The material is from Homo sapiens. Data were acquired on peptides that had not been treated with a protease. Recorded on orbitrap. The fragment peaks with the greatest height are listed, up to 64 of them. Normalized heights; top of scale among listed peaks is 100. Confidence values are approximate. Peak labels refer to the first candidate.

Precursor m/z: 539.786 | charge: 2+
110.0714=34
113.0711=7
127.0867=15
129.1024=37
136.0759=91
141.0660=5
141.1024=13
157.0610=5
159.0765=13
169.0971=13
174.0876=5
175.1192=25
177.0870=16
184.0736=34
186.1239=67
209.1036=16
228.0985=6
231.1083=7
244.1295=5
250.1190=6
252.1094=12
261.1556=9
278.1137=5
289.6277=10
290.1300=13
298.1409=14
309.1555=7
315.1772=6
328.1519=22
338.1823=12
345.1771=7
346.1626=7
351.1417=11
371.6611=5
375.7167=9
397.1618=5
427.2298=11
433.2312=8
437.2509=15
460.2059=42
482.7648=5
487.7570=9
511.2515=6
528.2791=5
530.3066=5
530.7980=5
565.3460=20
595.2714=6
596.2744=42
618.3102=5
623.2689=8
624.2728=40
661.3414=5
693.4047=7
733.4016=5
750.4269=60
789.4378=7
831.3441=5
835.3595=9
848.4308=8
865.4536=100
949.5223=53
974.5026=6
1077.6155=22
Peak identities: y1 175.1192; y2 338.1823; y3 437.2509; y4 565.3460; y5 693.4047; y6 750.4269; y6^2+ 375.7167; y7 865.4536; y7^2+ 433.2312; y8^2+ 482.7648; y6-NH3 733.4016; y7-NH3 848.4308; a2 186.1239; imm(Y) 136.0759
Sequence: NVDGQKVYR (confidence 0.99)
Formula: C46H75N15O15
Theoretical neutral mass: 1077.5567 Da
Bonds covered: 8 of 8
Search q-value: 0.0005
Protein's organism: Homo sapiens
Neutral mass: 1077.557 Da